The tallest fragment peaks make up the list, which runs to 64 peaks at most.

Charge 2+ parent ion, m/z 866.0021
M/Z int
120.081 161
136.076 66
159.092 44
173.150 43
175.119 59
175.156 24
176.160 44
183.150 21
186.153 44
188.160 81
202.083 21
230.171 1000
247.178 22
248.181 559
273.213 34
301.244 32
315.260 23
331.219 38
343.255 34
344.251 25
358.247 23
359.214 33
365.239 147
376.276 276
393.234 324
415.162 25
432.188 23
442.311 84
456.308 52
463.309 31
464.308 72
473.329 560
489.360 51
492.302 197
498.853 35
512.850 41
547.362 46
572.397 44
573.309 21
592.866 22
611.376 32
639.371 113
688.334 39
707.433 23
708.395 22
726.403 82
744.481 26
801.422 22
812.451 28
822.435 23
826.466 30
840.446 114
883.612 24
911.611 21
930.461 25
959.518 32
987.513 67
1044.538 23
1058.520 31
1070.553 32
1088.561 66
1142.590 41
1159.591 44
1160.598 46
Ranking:
  (+229.16)-YVFSNFTAVPK(+229.16) (0.99)
Modified residues: a TMT 6/10/11-plex tag on the N-terminus and a TMT 6/10/11-plex tag on K11
Calculated mass: 1729.9809 Da
Precursor mass error: +5.1 ppm
Bond coverage: 10 of 10
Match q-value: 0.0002
Species: Mus musculus
Measured neutral mass: 1729.990 Da
Order taken from the database: none
Ions assigned:
376.276: y1
473.329: y2
572.397: y3
744.481: y5
393.234: b1
492.302: b2
639.371: b3
726.403: b4
840.446: b5
987.513: b6
1088.561: b7
1159.591: b8
708.395: b4-18
822.435: b5-18
1070.553: b7-18
365.239: a1
464.308: a2
611.376: a3
812.451: a5
959.518: a6
202.083: int. SN
120.081: imm F
136.076: imm Y
230.171: tag ion
1160.598: b8+i

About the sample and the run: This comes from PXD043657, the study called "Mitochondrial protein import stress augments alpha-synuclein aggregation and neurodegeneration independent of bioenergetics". Species: Mus musculus. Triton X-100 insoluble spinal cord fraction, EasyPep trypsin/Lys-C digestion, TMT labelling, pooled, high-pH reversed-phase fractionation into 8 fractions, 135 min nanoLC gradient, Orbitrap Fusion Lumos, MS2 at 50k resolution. The digest was prepared with trypsin. Mass spectrometer: Orbitrap Fusion Lumos.